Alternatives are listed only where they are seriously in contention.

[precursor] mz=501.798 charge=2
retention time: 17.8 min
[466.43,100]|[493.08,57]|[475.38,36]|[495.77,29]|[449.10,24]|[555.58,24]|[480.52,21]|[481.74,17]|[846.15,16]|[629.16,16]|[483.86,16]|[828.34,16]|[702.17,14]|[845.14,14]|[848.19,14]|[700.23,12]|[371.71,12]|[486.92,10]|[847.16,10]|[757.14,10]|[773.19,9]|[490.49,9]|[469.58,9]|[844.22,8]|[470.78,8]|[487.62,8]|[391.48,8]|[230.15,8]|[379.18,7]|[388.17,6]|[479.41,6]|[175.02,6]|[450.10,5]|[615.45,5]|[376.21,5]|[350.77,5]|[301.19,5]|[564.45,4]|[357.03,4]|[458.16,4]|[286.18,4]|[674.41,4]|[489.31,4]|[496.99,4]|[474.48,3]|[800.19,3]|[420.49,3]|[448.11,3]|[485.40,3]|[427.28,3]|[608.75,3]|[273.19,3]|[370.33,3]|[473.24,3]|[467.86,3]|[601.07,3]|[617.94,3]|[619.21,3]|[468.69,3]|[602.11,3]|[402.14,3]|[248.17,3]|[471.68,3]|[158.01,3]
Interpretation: (tmt)-ASLQAGAR - 98%
Mods: a TMT 6/10/11-plex tag on the N-terminus | Elemental formula: C39[13C]4H76N13[15N]O13 | Monoisotopic mass: 1001.5821 Da | Backbone bonds with an ion: 6 of 7 | Protein match: URB2 ribosome biogenesis 2 homolog (S. cerevisiae) (Urb2, E9Q7L1) | Residues: 1491-1498 | Organism: Mus musculus | Residues whose order the peaks leave open: L3-Q4
Identified fragments: 175.02: y1, 702.17: y7, 388.17: b2, 629.16: b4, 700.23: b5, 757.14: b6, 828.34: b7, 357.03: y4-NH3, 473.24: a3, 493.08: precursor-H2O^2+

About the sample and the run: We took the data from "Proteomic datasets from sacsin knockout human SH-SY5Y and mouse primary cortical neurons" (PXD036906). Sample: Mus musculus. The digestion used trypsin. Dissociation method: CID. Fragment tolerance: 0.5 m/z.